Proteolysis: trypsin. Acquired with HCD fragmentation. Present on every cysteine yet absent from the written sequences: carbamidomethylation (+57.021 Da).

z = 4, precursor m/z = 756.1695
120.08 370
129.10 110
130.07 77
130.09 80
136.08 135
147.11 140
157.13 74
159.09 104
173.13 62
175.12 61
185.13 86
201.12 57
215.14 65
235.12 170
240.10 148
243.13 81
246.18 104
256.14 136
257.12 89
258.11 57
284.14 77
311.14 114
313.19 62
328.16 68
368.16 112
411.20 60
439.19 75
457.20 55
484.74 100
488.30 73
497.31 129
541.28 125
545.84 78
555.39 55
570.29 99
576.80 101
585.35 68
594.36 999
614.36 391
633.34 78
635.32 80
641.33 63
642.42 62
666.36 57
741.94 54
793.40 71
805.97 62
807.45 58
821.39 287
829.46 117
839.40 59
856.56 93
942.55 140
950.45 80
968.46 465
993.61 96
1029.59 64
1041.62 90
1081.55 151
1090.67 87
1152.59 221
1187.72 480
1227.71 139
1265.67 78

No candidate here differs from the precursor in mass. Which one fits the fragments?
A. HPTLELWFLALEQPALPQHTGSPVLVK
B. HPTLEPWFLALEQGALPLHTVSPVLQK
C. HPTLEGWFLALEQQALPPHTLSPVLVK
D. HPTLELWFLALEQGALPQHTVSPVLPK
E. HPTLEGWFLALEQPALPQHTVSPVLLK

Answer: C, HPTLEGWFLALEQQALPPHTLSPVLVK. Tally of matched b and y ions: 6 for A, 2 for B, 23 for C, 2 for D and 16 for E.

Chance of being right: 0.99
Fragment assignments:
147.11	y1
246.18	y2
555.39	y5
642.42	y6
856.56	y8
993.61	y9
497.31	y9++
1090.67	y10
545.84	y10++
1187.72	y11
594.36	y11++
235.12	b2
635.32	b6
821.39	b7
411.20	b7++
968.46	b8
484.74	b8++
1081.55	b9
541.28	b9++
1152.59	b10
576.80	b10++
1265.67	b11
633.34	b11++
129.10	y1-H2O
130.09	y1-NH3
488.30	y9-H2O++
585.35	y11-H2O++
741.94	y14-NH3++
805.97	y15-NH3++
950.45	b8-H2O
793.40	a7
157.13	LA-CO internal
173.13	LS-CO internal
185.13	LA internal
201.12	LS internal
215.14	TL internal
240.10	EQ-H2O internal
243.13	LE internal
257.12	QQ internal
258.11	EQ internal
313.19	QAL internal
328.16	QQA internal
457.20	EQQA internal
120.08	imm F
159.09	imm W